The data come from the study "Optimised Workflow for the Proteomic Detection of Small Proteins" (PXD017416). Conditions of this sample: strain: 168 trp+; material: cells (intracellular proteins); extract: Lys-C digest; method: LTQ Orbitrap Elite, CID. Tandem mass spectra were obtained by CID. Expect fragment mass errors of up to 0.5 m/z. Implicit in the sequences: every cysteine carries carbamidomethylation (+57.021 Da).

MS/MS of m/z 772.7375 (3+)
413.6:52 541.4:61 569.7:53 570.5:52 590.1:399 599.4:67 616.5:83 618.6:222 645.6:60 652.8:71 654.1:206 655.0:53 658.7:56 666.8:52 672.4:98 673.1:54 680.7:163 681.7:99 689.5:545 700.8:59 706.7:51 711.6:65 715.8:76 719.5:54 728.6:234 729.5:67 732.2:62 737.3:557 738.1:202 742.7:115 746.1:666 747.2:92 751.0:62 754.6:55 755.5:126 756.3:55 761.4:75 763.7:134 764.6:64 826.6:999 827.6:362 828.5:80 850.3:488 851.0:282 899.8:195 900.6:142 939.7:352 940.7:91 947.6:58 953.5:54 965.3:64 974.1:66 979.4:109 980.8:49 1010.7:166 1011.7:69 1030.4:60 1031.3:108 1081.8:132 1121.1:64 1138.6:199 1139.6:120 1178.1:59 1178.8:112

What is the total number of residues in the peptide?
21 residues long.

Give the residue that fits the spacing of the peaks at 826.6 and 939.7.
The match is leucine or isoleucine (L/I): gap 113.1, residue mass 113.1.

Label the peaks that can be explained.
616.5 [y5] | 826.6 [y7] | 939.7 [y8] | 1010.7 [y9] | 1081.8 [y10] | 1178.8 [y11] | 590.1 [y11^2+] | 1138.6 [b10] | 689.5 [b13^2+] | 746.1 [b14^2+] | 599.4 [y5-NH3] | 618.6 [y12^2+ or b11^2+] | 654.1 [b12^2+ or y13^2+] | 827.6 [y7 M+1] | 940.7 [y8 M+1] | 1139.6 [b10 M+1]

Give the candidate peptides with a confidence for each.
M[Oxidation]ERTTNFNAGPAALPLEVLQK, probability 0.99